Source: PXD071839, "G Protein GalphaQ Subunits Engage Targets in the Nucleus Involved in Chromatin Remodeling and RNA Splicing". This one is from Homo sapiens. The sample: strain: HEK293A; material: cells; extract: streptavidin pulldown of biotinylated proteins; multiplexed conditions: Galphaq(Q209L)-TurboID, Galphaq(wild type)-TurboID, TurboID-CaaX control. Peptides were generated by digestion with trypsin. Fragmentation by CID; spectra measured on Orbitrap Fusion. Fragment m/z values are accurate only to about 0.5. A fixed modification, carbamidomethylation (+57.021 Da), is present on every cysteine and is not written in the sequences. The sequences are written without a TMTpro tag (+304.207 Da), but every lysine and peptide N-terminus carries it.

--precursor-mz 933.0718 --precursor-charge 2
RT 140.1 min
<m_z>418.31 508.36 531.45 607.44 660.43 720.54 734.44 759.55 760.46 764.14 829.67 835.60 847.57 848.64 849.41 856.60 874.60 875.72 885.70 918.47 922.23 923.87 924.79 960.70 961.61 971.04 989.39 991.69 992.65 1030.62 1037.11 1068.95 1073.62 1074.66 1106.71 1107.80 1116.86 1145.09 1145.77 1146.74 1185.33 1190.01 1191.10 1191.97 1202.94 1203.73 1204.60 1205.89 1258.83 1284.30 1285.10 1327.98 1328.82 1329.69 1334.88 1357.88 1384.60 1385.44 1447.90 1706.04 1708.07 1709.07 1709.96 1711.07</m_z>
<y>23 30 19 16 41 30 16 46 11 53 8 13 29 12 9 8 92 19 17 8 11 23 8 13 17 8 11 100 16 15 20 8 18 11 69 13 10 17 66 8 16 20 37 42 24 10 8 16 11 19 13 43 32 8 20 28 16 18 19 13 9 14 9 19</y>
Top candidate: LIEVN[Deamidated]GVDLVGK
Probability correct: 99%
Modified residues: deamidation on N5
Error: +6.6 ppm
Bonds covered: 9 of 11
Protein: Partitioning defective 3 homolog (PARD3, Q8TEW0)
Residues: 511-522
Ion assignments:
418.31,b_1
508.36,y_2
531.45,b_2
607.44,y_3
660.43,b_3
720.54,y_4
759.55,b_4
760.46,b_4 isotope
835.60,y_5
856.60,b_5-H2O
874.60,b_5
875.72,b_5 isotope
991.69,y_7
992.65,y_7 isotope
1030.62,b_7
1106.71,y_8
1107.80,y_8 isotope
1145.77,b_8
1146.74,b_8 isotope
1205.89,y_9
1258.83,b_9
1334.88,y_10
1357.88,b_10
1447.90,y_11